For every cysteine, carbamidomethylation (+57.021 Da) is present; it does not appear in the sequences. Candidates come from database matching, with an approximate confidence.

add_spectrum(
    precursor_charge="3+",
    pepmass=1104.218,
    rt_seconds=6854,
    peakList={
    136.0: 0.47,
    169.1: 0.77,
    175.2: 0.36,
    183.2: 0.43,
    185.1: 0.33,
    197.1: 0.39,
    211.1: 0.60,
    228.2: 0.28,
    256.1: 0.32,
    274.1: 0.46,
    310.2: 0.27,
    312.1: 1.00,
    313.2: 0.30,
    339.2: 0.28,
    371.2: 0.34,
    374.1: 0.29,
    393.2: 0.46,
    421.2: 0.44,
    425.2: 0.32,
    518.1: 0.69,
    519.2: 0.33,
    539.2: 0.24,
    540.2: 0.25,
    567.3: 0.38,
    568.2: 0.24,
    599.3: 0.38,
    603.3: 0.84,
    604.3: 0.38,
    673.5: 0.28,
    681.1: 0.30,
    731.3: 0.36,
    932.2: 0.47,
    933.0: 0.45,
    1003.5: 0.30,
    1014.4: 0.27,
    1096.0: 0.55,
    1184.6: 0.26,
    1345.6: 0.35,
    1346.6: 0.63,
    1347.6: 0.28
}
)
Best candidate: DGTPVDLCGCPLYPASFDPVFSALKPFIAR
Reliability: tentative, 60%
Explained peaks: 603.3 (y5), 932.2 (y17 2+), 136.0 (Y immonium), 274.1 (b3), 567.3 (b6-H2O), 604.3 (y5 iso1), 175.2 (y1), 731.3 (y6), 1345.6 (y12), 371.2 (b4), 256.1 (b3-H2O), 673.5 (y12 2+), 228.2 (y2-H2O)

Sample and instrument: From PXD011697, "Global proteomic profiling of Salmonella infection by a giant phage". The sample was obtained from Salmonella phage SPN3US. Sample details: material: cells; medium: M9CA medium with glucose. Digested with trypsin. Tandem mass spectra were obtained on Orbitrap Fusion Lumos. Fragment tolerance: 0.5 m/z.